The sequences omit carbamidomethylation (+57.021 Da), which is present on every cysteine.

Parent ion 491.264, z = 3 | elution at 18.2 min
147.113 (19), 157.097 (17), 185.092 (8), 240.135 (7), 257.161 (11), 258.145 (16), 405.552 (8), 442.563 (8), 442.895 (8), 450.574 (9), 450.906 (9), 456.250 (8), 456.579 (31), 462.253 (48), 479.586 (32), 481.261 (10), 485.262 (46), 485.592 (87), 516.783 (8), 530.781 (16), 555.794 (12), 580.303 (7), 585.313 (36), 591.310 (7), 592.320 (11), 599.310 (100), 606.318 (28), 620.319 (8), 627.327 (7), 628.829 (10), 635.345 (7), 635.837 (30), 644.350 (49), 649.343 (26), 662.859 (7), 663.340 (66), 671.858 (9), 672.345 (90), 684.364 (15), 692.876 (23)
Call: SPSFRSIREHQK (90%)
Formula: C63H102N22O19
Calculated mass: 1470.7692 Da
Bonds covered: 5 of 11
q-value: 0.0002
Order not shown by the fragments: S3-E9
Peak assignments:
147.113 19 y1
157.097 17 a2
185.092 8 b2
240.135 7 unassigned
257.161 11 y2-H2O
258.145 16 y2-NH3
405.552 8 unassigned
442.563 8 unassigned
442.895 8 unassigned
450.574 9 unassigned
450.906 9 unassigned
456.250 8 unassigned
456.579 31 unassigned
462.253 48 y11+++
479.586 32 unassigned
481.261 10 unassigned
485.262 46 prec-H2O+++
485.592 87 prec-NH3+++
516.783 8 unassigned
530.781 16 b9++
555.794 12 unassigned
580.303 7 unassigned
585.313 36 unassigned
591.310 7 unassigned
592.320 11 y9-NH3++
599.310 100 b10++
606.318 28 unassigned
620.319 8 unassigned
627.327 7 unassigned
628.829 10 unassigned
635.345 7 y10-H2O++
635.837 30 y10-NH3++
644.350 49 y10++
649.343 26 unassigned
662.859 7 unassigned
663.340 66 b11++
671.858 9 unassigned
672.345 90 unassigned
684.364 15 y11-NH3++
692.876 23 y11++

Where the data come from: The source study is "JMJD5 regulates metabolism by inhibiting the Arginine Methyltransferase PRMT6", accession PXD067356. Organisms in this study: Homo sapiens and Mus musculus. The sample: genotype: JMJD5 wild type. Digestion was done with trypsin. Acquisition details: instrument Orbitrap Fusion Lumos, fragmentation HCD.